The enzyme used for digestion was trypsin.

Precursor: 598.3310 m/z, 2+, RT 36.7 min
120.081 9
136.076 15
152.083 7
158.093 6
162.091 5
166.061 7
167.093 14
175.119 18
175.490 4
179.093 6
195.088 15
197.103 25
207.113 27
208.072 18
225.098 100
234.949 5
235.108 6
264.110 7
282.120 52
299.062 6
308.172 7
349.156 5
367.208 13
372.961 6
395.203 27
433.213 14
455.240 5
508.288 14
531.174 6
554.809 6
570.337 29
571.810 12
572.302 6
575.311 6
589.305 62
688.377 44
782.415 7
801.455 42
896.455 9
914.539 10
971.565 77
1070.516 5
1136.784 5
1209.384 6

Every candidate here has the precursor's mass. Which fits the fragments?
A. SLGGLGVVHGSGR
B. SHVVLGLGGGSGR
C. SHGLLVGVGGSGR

C = SHGLLVGVGGSGR.

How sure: secure
Peak labels: y1-NH3 158.093, HG-CO internal 167.093, y1 175.119, HG internal 195.088, a2 197.103, b2 225.098, b3-H2O 264.110, b3 282.120, HGL internal 308.172, a4 367.208, b4 395.203, y5 433.213, b5 508.288, y12^2 554.809, y7 589.305, y8 688.377, y9 801.455, y10 914.539, y11 971.565